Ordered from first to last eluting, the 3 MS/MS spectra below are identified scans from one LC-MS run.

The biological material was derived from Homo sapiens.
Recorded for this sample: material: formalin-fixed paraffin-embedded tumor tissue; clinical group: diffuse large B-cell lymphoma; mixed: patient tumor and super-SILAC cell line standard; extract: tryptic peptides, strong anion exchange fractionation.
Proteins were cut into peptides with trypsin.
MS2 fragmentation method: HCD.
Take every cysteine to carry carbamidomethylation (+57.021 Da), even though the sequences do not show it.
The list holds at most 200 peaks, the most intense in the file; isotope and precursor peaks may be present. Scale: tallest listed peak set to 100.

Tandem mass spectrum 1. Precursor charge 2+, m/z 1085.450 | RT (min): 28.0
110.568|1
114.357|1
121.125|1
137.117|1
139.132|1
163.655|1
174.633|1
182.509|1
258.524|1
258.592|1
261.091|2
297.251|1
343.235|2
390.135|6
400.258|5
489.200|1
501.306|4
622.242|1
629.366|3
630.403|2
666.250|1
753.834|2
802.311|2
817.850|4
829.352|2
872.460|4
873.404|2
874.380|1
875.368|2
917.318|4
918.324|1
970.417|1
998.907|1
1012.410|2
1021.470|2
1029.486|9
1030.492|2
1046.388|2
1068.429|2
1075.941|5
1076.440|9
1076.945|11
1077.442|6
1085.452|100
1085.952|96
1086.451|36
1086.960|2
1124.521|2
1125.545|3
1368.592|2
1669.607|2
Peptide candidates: {"FASDDEHDEHDENGATGPVK": 0.99}
Order taken from the database: F1-D4, E6-H7, H10-D11, E12-N13, G14-A15, P18-V19
Annotated peaks:
- y3, 343.24
- y4, 400.26
- y5, 501.31
- y7, 629.37
- b7, 802.31
- y15²⁺, 817.85
- y9, 872.46
- y16²⁺, 875.37
- b8, 917.32
- b8 13C, 918.32
- b19²⁺, 1012.41
- b9, 1046.39
- precursor-H2O²⁺, 1076.44
- precursor-H2O²⁺ 13C, 1076.95
- precursor-H2O²⁺ 13C2, 1077.44
- precursor²⁺, 1085.45
- precursor²⁺ 13C, 1085.95
- precursor²⁺ 13C2, 1086.45
- precursor²⁺ 13C3, 1086.96
- y11, 1124.52
- y13, 1368.59
- b15, 1669.61

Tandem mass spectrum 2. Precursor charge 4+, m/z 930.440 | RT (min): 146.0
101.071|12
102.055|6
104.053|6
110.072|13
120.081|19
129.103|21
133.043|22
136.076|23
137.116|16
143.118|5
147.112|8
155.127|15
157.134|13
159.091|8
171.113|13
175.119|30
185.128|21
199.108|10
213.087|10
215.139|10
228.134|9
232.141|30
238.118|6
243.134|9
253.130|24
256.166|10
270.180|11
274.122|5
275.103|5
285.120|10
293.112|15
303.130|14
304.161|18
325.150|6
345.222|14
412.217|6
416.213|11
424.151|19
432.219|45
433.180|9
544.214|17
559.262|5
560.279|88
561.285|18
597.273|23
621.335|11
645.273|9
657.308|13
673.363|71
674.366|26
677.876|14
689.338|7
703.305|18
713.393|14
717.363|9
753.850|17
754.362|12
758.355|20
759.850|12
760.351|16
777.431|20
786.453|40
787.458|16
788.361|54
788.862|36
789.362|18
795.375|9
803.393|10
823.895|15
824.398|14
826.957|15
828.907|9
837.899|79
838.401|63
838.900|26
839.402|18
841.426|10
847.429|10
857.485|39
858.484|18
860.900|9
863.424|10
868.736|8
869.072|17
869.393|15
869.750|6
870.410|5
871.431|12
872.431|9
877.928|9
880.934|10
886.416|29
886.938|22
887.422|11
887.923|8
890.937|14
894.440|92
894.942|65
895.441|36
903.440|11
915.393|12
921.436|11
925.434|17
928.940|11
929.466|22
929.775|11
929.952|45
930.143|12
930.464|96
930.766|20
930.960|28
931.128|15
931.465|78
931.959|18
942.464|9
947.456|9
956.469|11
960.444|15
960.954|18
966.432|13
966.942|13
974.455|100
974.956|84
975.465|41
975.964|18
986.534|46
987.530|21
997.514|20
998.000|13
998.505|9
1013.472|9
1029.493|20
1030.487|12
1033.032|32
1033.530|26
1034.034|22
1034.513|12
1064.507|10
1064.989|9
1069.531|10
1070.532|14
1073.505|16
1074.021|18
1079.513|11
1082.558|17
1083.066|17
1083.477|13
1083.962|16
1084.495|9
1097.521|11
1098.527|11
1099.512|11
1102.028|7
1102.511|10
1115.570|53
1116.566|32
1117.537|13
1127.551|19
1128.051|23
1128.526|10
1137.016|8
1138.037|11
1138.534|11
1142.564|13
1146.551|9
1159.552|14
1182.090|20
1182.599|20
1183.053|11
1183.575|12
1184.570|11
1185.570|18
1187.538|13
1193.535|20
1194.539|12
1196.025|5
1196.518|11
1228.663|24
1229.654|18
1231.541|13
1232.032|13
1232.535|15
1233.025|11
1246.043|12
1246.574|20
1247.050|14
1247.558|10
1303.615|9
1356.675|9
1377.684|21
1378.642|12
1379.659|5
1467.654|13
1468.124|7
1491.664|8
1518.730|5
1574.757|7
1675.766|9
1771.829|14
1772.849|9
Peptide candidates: {"KAPDAGGCLHADPDLGVLCPTGCQLQ[Deamidated]EALLQQER": 0.85, "something unlisted": 0.15}
Order taken from the database: K1-D4, G6-L9, H10-D12, P13-D14, P20-T21, C23-Q24
Annotated peaks:
- imm(Q), 101.07
- imm(E), 102.06
- imm(H), 110.07
- imm(C(cam)), 133.04
- internal LG-CO, 143.12
- internal AL-CO, 157.13
- internal LG, 171.11
- y1, 175.12
- internal AL, 185.13
- internal PT, 199.11
- internal PD, 213.09
- internal LQ[Deamidated]-CO, 215.14
- internal LQ[Deamidated], 243.13
- internal LGV, 270.18
- internal CL, 274.12
- y2, 304.16
- b4, 412.22
- y3, 432.22
- internal PTGCQ, 544.21
- y4, 560.28
- y4 13C, 561.29
- b12²⁺, 597.27
- y5, 673.36
- y5 13C, 674.37
- b14²⁺, 703.31
- b15²⁺, 759.85
- b15²⁺ 13C, 760.35
- y6, 786.45
- y6 13C, 787.46
- b16²⁺, 788.36
- b16²⁺ 13C, 788.86
- b16²⁺ 13C2, 789.36
- b17²⁺, 837.90
- b17²⁺ 13C, 838.40
- b17²⁺ 13C2, 838.90
- b17²⁺ 13C3, 839.40
- y7, 857.49
- y7 13C, 858.48
- b25³⁺, 868.74
- b25³⁺ 13C, 869.07
- b9, 870.41
- y15-NH3²⁺, 877.93
- b18²⁺, 894.44
- b18²⁺ 13C, 894.94
- b18²⁺ 13C2, 895.44
- b19²⁺, 974.46
- b19²⁺ 13C, 974.96
- b19²⁺ 13C2, 975.47
- b19²⁺ 13C3, 975.96
- y8, 986.53
- y8 13C, 987.53
- b21-H2O²⁺, 1064.51
- b21-NH3²⁺, 1064.99
- b21²⁺, 1073.51
- y29³⁺, 1079.51
- b22²⁺, 1102.03
- y9, 1115.57
- y9 13C, 1116.57
- b12, 1193.54
- b12 13C, 1194.54
- y10, 1228.66

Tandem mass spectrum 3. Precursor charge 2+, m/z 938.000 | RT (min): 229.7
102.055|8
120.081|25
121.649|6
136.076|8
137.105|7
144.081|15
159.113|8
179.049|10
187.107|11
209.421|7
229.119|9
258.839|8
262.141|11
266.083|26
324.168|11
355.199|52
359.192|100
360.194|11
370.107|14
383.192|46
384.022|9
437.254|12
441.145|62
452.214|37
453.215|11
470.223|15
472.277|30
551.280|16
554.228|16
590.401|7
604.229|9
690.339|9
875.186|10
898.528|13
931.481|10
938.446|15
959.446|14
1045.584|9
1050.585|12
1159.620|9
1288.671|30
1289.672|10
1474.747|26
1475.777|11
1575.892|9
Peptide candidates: {"QTAVSVENFIAELLPDK at M+1": 0.90}
Order taken from the database: Q1-V6, I10-L13, D16-K17
Annotated peaks:
- imm(E), 102.06
- imm(F), 120.08
- internal VS-CO, 159.11
- internal VS, 187.11
- internal VE, 229.12
- y2, 262.14
- y3, 359.19
- y3 13C, 360.19
- b4-NH3, 383.19
- b5-NH3, 470.22
- y4, 472.28
- y8, 898.53
- b9-NH3, 959.45
- y9, 1045.58
- y10, 1159.62
- y11, 1288.67
- y11 13C, 1289.67